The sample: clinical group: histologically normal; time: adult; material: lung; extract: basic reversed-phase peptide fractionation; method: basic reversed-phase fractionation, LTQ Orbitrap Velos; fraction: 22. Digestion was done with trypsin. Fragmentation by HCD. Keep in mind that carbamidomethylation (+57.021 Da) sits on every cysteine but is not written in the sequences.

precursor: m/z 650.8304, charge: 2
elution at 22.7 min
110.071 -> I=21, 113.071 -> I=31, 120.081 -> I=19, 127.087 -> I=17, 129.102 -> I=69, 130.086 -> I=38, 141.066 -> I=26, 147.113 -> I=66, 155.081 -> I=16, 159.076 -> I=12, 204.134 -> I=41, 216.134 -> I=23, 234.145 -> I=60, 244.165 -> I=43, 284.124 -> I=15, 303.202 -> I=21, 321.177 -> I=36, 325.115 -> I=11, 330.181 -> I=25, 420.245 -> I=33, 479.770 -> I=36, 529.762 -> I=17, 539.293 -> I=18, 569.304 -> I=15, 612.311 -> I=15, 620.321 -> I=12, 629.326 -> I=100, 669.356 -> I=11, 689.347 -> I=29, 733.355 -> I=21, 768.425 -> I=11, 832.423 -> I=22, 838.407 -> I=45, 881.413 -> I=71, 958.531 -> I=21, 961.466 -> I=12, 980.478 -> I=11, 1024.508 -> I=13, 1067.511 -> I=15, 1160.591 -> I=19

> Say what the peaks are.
{"y1": 147.113, "y2": 234.145, "y3": 321.177, "y4": 420.245, "y7": 689.347, "y9": 958.531, "y9 2+": 479.770, "y11": 1160.591, "b1": 141.066, "b5": 612.311, "b8": 881.413, "b9": 980.478, "b10": 1067.511, "y1-H2O": 129.102, "y1-NH3": 130.086, "y2-H2O": 216.134, "b3-H2O": 325.115, "a1": 113.071, "PG-CO internal": 127.087, "PG internal": 155.081}

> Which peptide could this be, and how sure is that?
[+43.0058]-PSDLRPGDVSSK
Confidence: 99%